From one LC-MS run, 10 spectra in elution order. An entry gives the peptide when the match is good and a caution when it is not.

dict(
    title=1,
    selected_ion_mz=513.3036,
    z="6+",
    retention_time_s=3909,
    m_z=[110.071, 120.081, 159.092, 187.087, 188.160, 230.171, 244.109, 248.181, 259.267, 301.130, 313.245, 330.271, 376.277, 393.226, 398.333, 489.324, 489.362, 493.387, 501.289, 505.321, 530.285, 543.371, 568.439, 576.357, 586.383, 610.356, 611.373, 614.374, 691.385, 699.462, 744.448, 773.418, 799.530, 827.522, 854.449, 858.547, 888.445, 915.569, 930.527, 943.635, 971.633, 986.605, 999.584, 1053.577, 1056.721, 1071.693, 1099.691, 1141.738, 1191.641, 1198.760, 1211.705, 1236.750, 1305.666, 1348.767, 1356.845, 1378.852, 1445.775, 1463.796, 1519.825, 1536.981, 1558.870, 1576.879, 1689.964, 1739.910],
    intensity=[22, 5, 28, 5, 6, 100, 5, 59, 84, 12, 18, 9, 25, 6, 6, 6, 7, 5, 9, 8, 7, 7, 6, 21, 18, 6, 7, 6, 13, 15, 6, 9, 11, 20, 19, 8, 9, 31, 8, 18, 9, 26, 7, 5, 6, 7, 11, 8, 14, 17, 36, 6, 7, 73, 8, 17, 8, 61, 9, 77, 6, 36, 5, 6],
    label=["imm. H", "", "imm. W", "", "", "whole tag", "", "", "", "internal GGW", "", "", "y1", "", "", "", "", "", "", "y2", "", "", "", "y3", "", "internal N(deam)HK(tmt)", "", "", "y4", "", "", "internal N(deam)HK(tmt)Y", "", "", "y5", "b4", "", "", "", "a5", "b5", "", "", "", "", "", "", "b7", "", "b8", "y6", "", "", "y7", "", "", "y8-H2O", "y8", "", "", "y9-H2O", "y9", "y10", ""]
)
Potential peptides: {"(tmt)-K(tmt)PSSILGGWIIN(deam)HK(tmt)YDAEK(tmt) via the M+1 peak": "90%"}
Chemical formula: C131[13C]16H233N29[15N]4O37
Monoisotopic mass: 3072.7783 Da
Matched intensity: 48%
Backbone bonds with an ion: 14 of 18
Source protein: Spore coat protein E (cotE, P14016)
Residues: 31-49

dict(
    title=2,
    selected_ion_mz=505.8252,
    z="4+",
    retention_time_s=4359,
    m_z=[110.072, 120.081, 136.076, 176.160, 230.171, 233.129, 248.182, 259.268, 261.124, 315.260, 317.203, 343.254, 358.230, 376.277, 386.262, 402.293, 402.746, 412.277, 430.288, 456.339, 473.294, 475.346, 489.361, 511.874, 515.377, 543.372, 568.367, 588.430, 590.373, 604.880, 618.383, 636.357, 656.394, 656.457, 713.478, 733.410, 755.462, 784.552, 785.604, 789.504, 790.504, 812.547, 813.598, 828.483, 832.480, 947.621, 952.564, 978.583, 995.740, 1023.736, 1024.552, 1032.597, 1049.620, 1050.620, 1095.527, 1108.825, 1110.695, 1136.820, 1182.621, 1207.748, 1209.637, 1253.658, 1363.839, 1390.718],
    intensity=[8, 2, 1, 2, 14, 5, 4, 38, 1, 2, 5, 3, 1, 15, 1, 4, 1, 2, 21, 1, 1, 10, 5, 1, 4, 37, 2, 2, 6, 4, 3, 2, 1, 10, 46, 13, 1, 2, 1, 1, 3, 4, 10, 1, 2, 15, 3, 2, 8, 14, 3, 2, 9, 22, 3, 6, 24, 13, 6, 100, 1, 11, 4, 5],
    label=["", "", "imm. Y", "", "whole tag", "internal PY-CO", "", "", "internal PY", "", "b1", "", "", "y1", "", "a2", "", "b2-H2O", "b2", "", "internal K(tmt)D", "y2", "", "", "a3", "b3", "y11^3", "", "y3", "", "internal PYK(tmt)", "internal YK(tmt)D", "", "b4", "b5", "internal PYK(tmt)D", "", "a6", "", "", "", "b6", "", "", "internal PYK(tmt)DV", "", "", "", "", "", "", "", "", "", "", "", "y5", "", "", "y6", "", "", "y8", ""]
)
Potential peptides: {"(tmt)-SIIIGVPYK(tmt)DVK(tmt) via the M+1 peak": "99%"}
Chemical formula: C87[13C]12H166N17[15N]3O23
Monoisotopic mass: 2018.2748 Da
Matched intensity: 61%
Backbone bonds with an ion: 10 of 11
Source protein: Uncharacterized protein YjcH (yjcH, O31630)
Residues: 71-82

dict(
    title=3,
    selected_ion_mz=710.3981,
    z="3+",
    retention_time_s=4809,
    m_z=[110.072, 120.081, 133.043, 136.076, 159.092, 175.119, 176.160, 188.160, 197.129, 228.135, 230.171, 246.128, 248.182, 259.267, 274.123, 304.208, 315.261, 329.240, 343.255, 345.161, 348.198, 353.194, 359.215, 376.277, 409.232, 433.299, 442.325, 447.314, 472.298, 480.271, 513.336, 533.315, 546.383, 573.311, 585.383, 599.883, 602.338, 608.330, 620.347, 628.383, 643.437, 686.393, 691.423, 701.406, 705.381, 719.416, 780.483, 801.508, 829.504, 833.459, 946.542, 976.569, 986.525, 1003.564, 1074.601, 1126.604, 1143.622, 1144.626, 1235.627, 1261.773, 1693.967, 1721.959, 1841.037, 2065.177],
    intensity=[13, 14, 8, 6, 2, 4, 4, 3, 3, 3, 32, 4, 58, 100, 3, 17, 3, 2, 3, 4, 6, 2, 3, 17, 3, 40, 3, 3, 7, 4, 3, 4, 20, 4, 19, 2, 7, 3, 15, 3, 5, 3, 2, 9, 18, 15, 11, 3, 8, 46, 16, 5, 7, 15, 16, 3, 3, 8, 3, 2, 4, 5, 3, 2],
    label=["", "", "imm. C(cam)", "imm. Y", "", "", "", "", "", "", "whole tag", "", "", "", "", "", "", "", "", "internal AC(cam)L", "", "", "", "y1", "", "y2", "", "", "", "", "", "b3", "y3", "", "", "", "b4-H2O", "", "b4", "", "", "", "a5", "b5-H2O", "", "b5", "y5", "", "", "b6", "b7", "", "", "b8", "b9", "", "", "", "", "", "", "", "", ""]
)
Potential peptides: {"(tmt)-TTTSVNLGAC(cam)LAYIGK(tmt) via the M+2 peak": "99%"}
Chemical formula: C88[13C]8H161N21[15N]2O28S
Monoisotopic mass: 2126.1811 Da
Matched intensity: 42%
Backbone bonds with an ion: 11 of 15
Source protein: Sporulation initiation inhibitor protein Soj (soj, P37522)
Residues: 17-32

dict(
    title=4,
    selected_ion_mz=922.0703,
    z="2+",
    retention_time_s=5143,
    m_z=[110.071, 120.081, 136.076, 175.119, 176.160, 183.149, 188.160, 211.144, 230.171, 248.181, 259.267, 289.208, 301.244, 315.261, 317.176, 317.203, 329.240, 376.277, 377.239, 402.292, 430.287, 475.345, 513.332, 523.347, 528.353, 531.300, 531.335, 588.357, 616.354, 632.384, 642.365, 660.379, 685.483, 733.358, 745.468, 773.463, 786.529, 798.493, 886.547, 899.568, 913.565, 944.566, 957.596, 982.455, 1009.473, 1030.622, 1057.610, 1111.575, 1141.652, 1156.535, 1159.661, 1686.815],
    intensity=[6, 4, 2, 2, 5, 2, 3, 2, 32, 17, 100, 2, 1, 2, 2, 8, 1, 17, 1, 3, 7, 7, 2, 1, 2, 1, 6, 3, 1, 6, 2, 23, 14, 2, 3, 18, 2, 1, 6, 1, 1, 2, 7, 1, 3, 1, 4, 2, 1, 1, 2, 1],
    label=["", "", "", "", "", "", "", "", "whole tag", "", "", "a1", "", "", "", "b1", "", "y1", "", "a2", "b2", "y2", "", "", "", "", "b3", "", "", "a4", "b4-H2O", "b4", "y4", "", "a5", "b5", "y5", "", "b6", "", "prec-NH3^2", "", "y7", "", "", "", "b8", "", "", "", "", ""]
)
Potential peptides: {"(tmt)-SITELIGNTPIVK(tmt)": "99%"}
Chemical formula: C78[13C]8H149N17[15N]2O24
Monoisotopic mass: 1842.1232 Da
Precursor mass error: +1.5 ppm
Matched intensity: 48%
Backbone bonds with an ion: 10 of 12
Source protein: Cysteine synthase (cysK, P37887)
Residues: 7-19
Peptide ends: one end was not made by the enzyme

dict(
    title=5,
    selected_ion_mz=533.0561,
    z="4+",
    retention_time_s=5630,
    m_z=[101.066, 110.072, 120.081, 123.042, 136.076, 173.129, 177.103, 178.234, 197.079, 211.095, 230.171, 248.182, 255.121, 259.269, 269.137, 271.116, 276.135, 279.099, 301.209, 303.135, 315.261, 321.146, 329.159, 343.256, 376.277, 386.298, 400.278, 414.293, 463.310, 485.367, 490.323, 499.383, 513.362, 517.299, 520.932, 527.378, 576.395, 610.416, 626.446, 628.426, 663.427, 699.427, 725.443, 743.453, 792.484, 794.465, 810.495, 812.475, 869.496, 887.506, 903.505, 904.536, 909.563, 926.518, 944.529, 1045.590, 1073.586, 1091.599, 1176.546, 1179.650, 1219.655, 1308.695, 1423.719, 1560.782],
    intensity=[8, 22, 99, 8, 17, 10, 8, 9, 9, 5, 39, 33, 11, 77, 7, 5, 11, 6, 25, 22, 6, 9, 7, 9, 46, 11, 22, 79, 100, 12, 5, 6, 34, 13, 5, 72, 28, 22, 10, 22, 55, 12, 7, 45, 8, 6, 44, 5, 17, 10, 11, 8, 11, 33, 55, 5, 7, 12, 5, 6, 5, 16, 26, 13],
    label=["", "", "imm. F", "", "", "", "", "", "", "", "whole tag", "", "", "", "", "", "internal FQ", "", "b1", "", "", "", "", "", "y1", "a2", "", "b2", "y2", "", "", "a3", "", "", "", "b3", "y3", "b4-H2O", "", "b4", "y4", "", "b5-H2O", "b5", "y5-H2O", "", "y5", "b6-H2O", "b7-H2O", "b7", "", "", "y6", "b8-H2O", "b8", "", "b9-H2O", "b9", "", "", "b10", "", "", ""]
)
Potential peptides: {"(tmt)-AILTDSGGFQVFSLSK(tmt) via the M+1 peak": "99%"}
Chemical formula: C92[13C]8H160N20[15N]2O28
Monoisotopic mass: 2127.1982 Da
Matched intensity: 64%
Backbone bonds with an ion: 14 of 15
Source protein: Queuine tRNA-ribosyltransferase (tgt, O32053)
Residues: 92-107

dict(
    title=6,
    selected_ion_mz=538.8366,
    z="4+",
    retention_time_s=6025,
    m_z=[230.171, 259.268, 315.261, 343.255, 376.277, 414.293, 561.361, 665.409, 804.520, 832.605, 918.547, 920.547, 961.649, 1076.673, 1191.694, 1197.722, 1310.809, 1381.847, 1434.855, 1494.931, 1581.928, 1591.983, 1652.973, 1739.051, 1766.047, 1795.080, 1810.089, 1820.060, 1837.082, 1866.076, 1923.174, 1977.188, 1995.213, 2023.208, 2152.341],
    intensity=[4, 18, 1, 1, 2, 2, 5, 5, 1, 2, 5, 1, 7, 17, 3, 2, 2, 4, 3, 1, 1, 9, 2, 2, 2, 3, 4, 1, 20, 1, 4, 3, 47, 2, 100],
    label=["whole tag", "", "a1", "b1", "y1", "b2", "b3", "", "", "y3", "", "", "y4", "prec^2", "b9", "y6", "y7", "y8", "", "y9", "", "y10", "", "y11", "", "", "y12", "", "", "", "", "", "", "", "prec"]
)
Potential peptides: {"(tmt)-LAFPLAIVDEVK(tmt)K(tmt) plus a sodium ion in place of a proton (+21.982 Da), site not determined": "90%"}
Source protein: Probable NADH-dependent flavin oxidoreductase YqiG (yqiG, P54524)
Residues: 199-211

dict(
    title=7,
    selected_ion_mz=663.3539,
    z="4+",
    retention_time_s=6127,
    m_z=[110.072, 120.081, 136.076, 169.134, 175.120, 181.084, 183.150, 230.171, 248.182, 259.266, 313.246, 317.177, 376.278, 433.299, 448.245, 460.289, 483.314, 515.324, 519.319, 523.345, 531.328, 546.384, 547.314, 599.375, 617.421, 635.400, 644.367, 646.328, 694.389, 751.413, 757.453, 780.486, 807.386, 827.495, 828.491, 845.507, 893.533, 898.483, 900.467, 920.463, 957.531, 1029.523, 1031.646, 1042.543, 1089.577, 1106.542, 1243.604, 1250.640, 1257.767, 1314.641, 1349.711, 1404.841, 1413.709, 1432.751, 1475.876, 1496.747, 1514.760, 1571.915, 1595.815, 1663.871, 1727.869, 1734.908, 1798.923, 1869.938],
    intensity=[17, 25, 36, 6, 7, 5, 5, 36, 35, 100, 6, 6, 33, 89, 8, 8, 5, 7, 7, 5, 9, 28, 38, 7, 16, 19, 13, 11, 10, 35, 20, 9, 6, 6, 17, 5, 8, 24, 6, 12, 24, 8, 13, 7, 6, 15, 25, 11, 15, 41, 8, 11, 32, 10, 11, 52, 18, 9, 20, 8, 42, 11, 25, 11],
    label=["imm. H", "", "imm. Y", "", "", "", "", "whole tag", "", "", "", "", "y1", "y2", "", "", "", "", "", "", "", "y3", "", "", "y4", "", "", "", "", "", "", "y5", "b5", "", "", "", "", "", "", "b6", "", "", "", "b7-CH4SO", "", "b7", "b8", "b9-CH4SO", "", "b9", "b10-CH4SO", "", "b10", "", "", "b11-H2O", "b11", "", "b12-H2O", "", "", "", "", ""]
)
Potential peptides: {"(tmt)-M(ox)TAEEIWHAVTVN(deam)AAYAIGK(tmt)": "65%", "(tmt)-M(ox)TAEEIWHAVTVNAAYAIGK(tmt) via the M+1 peak": "25%"}
Either deamidation, or the instrument picked a heavier isotope.
Source protein: Imidazolonepropionase (hutI, P42084)
Residues: 348-367

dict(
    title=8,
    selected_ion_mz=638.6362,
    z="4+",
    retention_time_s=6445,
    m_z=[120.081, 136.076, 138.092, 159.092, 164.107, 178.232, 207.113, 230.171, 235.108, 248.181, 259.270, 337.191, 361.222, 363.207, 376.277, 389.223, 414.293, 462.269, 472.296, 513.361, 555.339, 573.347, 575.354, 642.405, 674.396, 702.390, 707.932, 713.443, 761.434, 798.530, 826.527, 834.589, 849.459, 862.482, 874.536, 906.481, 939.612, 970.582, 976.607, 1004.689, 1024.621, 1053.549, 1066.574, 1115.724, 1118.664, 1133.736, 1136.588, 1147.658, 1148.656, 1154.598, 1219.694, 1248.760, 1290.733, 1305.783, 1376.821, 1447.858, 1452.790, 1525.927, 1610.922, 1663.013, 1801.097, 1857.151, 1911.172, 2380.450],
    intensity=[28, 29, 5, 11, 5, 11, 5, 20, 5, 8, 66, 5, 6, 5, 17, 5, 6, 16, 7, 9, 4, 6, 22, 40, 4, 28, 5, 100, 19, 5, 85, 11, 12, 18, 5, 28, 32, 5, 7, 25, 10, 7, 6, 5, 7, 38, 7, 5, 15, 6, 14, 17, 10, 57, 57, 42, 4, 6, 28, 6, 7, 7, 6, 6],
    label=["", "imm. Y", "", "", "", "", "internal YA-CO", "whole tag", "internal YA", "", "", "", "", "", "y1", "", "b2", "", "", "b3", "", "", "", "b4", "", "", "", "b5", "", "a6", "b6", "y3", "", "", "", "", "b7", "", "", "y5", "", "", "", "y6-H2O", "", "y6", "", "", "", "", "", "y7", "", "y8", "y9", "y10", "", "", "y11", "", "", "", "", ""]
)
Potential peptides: {"(tmt)-AIVEALLYAAGDEGLTK(tmt)K(tmt) via the M+2 peak": "99%"}
Chemical formula: C108[13C]12H200N23[15N]3O33
Monoisotopic mass: 2548.5085 Da
Matched intensity: 58%
Backbone bonds with an ion: 14 of 17
Source protein: Segregation and condensation protein B (scpB, P35155)
Residues: 10-27

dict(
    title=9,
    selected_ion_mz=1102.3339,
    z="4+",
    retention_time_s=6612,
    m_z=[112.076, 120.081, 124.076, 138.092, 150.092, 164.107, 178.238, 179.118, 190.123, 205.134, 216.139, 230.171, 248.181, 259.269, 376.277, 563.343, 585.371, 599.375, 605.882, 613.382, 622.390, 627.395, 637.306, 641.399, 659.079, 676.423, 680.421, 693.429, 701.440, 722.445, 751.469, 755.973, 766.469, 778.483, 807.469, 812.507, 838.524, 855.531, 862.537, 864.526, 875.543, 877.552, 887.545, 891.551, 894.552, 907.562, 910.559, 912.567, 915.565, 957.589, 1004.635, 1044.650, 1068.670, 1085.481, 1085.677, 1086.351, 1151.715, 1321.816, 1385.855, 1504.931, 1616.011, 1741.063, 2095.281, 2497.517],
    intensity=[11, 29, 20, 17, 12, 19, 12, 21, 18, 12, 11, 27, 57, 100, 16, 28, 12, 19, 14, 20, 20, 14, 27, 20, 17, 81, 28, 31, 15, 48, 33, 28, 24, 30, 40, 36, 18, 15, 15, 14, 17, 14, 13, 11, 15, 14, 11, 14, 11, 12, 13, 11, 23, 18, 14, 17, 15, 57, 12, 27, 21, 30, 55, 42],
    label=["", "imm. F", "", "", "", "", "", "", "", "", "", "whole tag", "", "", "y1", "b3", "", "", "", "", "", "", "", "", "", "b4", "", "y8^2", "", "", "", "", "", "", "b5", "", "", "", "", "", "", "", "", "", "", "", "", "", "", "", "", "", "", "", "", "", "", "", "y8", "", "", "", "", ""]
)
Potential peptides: {"(tmt)-YIGIMM(ox)NFFGVPSFDGIFVEGHNAEPDK(tmt)AQQIK(tmt) via the M+3 peak": "50%"}

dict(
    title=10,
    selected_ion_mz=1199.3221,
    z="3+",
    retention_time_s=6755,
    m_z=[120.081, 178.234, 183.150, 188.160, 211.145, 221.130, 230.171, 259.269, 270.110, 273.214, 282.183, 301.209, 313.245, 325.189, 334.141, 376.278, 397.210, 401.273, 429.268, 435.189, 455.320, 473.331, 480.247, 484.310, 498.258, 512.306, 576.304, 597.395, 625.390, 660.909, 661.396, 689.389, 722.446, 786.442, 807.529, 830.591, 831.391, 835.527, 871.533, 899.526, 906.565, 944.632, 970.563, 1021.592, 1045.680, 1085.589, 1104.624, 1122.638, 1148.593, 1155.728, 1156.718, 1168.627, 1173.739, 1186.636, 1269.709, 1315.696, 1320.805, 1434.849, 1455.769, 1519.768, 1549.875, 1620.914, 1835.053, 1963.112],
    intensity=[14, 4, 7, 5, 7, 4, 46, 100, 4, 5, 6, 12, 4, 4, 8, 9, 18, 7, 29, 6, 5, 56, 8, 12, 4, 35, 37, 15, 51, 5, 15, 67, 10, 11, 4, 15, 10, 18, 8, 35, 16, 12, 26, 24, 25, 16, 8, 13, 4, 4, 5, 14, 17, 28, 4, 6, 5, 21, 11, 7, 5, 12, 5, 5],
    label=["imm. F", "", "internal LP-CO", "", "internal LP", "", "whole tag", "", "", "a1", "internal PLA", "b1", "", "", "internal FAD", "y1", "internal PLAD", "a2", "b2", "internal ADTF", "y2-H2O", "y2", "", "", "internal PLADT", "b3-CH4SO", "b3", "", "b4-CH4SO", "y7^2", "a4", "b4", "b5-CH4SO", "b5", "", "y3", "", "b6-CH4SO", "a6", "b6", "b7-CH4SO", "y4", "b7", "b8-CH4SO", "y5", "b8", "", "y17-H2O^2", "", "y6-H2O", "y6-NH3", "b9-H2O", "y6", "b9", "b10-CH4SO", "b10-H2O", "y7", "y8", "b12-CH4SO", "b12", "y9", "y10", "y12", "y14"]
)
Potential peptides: {"(tmt)-AQM(ox)LPLADTFADIGATIADNFQTNK(tmt)PK(tmt) via the M+1 peak": "99%"}
Chemical formula: C152[13C]12H263N36[15N]3O48S
Monoisotopic mass: 3593.9372 Da
Matched intensity: 82%
Backbone bonds with an ion: 22 of 26
Source protein: Phosphopentomutase (drm, P46353)
Residues: 358-384

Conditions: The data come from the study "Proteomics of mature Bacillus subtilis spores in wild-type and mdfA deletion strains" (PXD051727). In terms of species, the sample is from Bacillus subtilis PY79. Experimental condition: strain: PY79; material: mature spores; extract: high pH reversed-phase peptide fraction; fraction: 7. Peptides were produced with trypsin as the protease. Tandem mass spectra were obtained on Orbitrap Fusion.